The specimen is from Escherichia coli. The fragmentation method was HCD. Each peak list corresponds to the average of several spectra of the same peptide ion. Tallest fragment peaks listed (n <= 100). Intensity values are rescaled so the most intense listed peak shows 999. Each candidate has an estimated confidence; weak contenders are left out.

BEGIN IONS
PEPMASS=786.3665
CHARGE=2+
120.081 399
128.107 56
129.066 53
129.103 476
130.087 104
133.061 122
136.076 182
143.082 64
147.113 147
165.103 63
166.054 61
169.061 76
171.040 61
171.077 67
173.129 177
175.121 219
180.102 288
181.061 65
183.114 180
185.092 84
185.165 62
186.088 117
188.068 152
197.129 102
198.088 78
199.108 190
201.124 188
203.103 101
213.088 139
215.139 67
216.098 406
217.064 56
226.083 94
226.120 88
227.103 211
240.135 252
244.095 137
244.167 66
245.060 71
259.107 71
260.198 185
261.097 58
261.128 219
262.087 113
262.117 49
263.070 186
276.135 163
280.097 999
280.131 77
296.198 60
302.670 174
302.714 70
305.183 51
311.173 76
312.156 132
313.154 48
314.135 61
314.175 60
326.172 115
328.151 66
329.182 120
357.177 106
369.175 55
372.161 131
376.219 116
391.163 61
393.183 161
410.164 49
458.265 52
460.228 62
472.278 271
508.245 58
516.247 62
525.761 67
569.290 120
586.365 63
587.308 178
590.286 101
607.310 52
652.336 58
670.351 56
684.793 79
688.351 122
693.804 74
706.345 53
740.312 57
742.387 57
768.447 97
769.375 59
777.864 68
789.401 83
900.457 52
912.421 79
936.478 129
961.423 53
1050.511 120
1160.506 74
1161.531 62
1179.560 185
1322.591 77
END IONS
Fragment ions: 280.097 -> y2, 216.098 -> y2-CH4SO, 120.081 -> imm. F, 201.124 -> b2, 263.070 -> y2-NH3, 1179.560 -> b10, 183.114 -> b2-H2O, 587.308 -> b5, 173.129 -> a2, 393.183 -> y3, 312.156 -> b3-H2O, 936.478 -> b8, 688.351 -> b6, 133.061 -> y1, 329.182 -> y3-CH4SO, 1050.511 -> b9, 569.290 -> b5-H2O, 262.087 -> y2-H2O, 357.177 -> int. NEL, 590.286 -> b10++, 789.401 -> b7, 777.864 -> precursor-NH3++, 525.761 -> b9++, 1161.531 -> b10-H2O, 460.228 -> b8-NH3++, 391.163 -> int. FNE, 670.351 -> b6-H2O, 458.265 -> b4
Sequence: VTEKETTFNELM[Oxidation]N
Estimated probability: 0.99
Monoisotopic mass: 1570.7185 Da
Share of listed intensity explained: 39%
Protein match: Trigger factor (tig, P0A850)
Position in protein: 417-429
Organism: Escherichia coli
Residues whose order the peaks leave open: V1-T2, E3-K4